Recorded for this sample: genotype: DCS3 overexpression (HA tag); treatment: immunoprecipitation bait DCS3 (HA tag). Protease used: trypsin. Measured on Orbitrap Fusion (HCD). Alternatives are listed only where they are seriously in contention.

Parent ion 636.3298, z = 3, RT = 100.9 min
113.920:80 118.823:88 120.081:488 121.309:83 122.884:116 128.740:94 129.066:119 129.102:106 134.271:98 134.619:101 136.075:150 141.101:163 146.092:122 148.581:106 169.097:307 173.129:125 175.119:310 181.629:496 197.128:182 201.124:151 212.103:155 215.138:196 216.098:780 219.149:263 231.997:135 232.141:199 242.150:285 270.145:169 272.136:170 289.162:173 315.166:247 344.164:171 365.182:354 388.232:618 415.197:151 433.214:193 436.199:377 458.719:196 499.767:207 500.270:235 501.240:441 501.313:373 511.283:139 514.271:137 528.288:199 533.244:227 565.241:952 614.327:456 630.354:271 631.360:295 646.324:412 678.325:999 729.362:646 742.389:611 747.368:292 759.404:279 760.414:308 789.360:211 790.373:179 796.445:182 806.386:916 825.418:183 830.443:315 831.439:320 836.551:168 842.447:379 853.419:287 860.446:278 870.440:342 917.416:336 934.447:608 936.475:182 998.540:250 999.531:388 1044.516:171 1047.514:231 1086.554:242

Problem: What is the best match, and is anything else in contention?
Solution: TNVAM[Oxidation]LTILQQLEM[Oxidation]NR - 99%

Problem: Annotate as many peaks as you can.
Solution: 175.119 y1; 289.162 y2; 436.199 y3; 565.241 y4; 678.325 y5; 806.386 y6; 934.447 y7; 1047.514 y8; 216.098 b2; 315.166 b3; 533.244 b5; 646.324 b6; 747.368 b7; 860.446 b8; 272.136 y2-NH3; 501.240 y4-CH4SO; 614.327 y5-CH4SO; 742.389 y6-CH4SO; 789.360 y6-NH3; 870.440 y7-CH4SO; 917.416 y7-NH3; 458.719 y7-H2O^2; 729.362 b7-H2O; 842.447 b8-H2O; 433.214 internal-AM[Oxidation]LT

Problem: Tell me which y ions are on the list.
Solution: y1, y2, y3, y4, y5, y6, y7 and y8.

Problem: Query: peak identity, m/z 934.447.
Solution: The ion observed at m/z 934.447 is y7. It represents the last 7 residues (QQLEMNR), charge 1+.

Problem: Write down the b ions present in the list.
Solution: b2, b3, b5, b6, b7 and b8.